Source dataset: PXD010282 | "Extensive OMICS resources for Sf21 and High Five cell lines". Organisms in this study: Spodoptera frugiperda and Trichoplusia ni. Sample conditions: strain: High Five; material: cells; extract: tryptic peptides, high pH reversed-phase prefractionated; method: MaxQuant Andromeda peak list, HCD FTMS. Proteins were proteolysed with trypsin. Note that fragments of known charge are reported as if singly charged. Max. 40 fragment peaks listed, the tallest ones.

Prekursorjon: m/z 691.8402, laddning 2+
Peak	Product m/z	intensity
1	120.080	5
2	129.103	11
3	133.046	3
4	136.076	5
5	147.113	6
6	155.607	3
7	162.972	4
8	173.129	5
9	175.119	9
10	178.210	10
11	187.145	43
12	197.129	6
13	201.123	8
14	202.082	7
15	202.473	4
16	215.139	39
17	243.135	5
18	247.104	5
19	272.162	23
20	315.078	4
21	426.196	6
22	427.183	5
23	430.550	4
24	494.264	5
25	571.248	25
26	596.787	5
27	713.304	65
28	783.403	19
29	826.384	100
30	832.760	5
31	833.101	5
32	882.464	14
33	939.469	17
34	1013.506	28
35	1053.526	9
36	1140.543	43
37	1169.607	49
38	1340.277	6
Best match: ELSNIIC[Carbamidomethyl]AYGSR [99%]
Monoisotopic mass: 1381.6660 Da
Precursor mass error: -0.1 ppm
Matched intensity: 53%
Cleavages seen: 6 of 11
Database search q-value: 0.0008
Measured neutral mass: 1381.666 Da
Order not shown by the fragments: E1-L2, C7-S11
Ion assignments:
- imm(Y), 136.08
- int LS-CO, 173.13
- y1, 175.12
- int LS, 201.12
- int SN, 202.08
- a2, 215.14
- b2, 243.14
- b4-H2O, 426.20
- b4-NH3, 427.18
- y6, 713.30
- y7, 826.38
- y8, 939.47
- y9, 1053.53
- y10, 1140.54